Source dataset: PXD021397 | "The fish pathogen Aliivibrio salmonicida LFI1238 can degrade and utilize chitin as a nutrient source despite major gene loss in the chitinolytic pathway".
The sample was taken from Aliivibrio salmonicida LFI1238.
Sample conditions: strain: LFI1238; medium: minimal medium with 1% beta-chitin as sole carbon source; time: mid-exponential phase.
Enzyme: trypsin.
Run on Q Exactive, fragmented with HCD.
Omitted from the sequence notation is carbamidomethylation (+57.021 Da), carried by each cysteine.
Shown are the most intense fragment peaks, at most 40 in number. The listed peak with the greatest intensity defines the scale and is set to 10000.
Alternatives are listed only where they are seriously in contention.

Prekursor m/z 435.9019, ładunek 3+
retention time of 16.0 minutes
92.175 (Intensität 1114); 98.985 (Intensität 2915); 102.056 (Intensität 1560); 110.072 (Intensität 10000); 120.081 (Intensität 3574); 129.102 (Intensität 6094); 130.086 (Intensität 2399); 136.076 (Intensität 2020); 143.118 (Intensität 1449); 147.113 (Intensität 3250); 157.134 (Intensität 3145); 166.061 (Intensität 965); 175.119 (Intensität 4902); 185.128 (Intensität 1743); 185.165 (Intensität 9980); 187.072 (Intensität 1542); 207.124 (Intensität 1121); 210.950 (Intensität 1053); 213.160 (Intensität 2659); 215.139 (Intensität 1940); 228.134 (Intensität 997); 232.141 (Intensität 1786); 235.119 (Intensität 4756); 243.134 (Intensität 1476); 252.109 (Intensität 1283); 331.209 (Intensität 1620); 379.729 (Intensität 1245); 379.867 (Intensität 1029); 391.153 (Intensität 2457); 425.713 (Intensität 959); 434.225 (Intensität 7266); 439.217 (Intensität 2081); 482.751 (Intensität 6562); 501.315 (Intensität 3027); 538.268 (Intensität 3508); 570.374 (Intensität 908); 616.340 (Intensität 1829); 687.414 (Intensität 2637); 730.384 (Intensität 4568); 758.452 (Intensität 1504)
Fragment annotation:
y1 +R 175.119
y2 +G 232.141
y3 +V 331.209
y5 +GI 501.315
y6 +D 616.340
y7 +N 730.384
y8²⁺ +H 434.225
y9²⁺ +P 482.751
b2 +VL 213.160
y8-NH3²⁺ 425.713
y10-H2O²⁺ 538.268
a2 185.165
int. PH-CO 207.124
int. LE-CO 215.139
int. PH 235.119
int. LE 243.134
int. HN 252.109
imm. E 102.056
imm. H 110.072
Shortlist:
1) VLEPHNDGIVGR (prob. 0.99)
Calculated monoisotopic mass: 1304.6837 Da
Bond coverage: 9 of 11
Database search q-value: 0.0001
Protein match: Ribonuclease R (rnr, B6EMP8)